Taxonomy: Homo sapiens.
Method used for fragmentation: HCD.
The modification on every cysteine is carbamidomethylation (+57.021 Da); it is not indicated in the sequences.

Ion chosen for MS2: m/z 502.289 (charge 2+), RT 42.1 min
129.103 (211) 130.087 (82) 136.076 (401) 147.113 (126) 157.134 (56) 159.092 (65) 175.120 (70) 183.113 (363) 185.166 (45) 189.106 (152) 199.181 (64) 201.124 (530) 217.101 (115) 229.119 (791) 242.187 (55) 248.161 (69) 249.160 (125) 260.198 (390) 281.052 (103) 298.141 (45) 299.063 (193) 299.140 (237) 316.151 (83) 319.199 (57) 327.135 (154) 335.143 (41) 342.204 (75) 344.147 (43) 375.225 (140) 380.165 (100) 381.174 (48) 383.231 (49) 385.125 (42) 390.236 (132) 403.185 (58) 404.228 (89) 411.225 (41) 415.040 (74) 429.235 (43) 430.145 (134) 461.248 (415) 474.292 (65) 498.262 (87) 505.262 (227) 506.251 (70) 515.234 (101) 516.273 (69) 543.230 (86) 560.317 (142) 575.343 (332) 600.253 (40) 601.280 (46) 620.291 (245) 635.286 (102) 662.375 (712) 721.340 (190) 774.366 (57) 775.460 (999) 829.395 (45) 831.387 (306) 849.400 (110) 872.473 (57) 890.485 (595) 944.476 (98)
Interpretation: IDLSTVDLK
Probability: 0.99
Elemental formula: C44H78N10O16 | Theoretical neutral mass: 1002.5597 Da | Matched intensity: 50% | Bonds covered: 8 of 8 | Protein match: Mesencephalic astrocyte-derived neurotrophic factor (MANF, P55145) | Location: 125-133 | Measured neutral mass: 1002.563 Da | Order not shown by the fragments: none
Ions assigned:
129.103 (211)(y1-H2O) 130.087 (82)(y1-NH3) 136.076 (401)(?) 147.113 (126)(y1) 157.134 (56)(?) 159.092 (65)(?) 175.120 (70)(?) 183.113 (363)(?) 185.166 (45)(?) 189.106 (152)(?) 199.181 (64)(?) 201.124 (530)(a2) 217.101 (115)(?) 229.119 (791)(b2) 242.187 (55)(y2-H2O) 248.161 (69)(?) 249.160 (125)(?) 260.198 (390)(y2) 281.052 (103)(?) 298.141 (45)(int DLS-H2O) 299.063 (193)(?) 299.140 (237)(?) 316.151 (83)(int DLS) 319.199 (57)(?) 327.135 (154)(?) 335.143 (41)(?) 342.204 (75)(b3) 344.147 (43)(?) 375.225 (140)(y3) 380.165 (100)(?) 381.174 (48)(?) 383.231 (49)(?) 385.125 (42)(?) 390.236 (132)(?) 403.185 (58)(int STVD) 404.228 (89)(?) 411.225 (41)(b4-H2O) 415.040 (74)(?) 429.235 (43)(b4) 430.145 (134)(?) 461.248 (415)(?) 474.292 (65)(y4) 498.262 (87)(?) 505.262 (227)(?) 506.251 (70)(?) 515.234 (101)(?) 516.273 (69)(?) 543.230 (86)(?) 560.317 (142)(?) 575.343 (332)(y5) 600.253 (40)(?) 601.280 (46)(?) 620.291 (245)(?) 635.286 (102)(?) 662.375 (712)(y6) 721.340 (190)(?) 774.366 (57)(?) 775.460 (999)(y7) 829.395 (45)(?) 831.387 (306)(?) 849.400 (110)(?) 872.473 (57)(y8-H2O) 890.485 (595)(y8) 944.476 (98)(?)